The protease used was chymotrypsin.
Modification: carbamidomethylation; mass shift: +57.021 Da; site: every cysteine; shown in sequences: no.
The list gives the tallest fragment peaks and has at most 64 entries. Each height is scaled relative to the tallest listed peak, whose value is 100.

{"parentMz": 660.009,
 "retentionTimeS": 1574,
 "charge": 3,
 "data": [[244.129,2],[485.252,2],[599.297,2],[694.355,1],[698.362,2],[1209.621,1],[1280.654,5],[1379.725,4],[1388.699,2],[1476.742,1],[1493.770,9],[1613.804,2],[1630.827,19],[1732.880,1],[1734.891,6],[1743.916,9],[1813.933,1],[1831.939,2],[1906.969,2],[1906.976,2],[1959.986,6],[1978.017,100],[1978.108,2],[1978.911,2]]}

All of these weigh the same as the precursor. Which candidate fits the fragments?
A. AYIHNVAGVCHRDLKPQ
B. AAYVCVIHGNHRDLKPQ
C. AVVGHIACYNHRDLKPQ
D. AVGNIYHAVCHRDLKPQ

A (AYIHNVAGVCHRDLKPQ). Matched b and y ions by option: 13 for A, 4 for B, 4 for C and 4 for D.

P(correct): 99%
Peak identities:
| m/z | ion |
|---|---|
| 244.129 | y2+ |
| 1209.621 | y10+ |
| 1280.654 | y11+ |
| 1379.725 | y12+ |
| 1493.770 | y13+ |
| 1630.827 | y14+ |
| 1743.916 | y15+ |
| 1906.969 | y16+ |
| 485.252 | b4+ |
| 599.297 | b5+ |
| 698.362 | b6+ |
| 1734.891 | b15+ |
| 1831.939 | b16+ |
| 1476.742 | y13-NH3+ |
| 1613.804 | y14-NH3+ |
| 1813.933 | b16-H2O+ |
| 1978.017 | parent+ |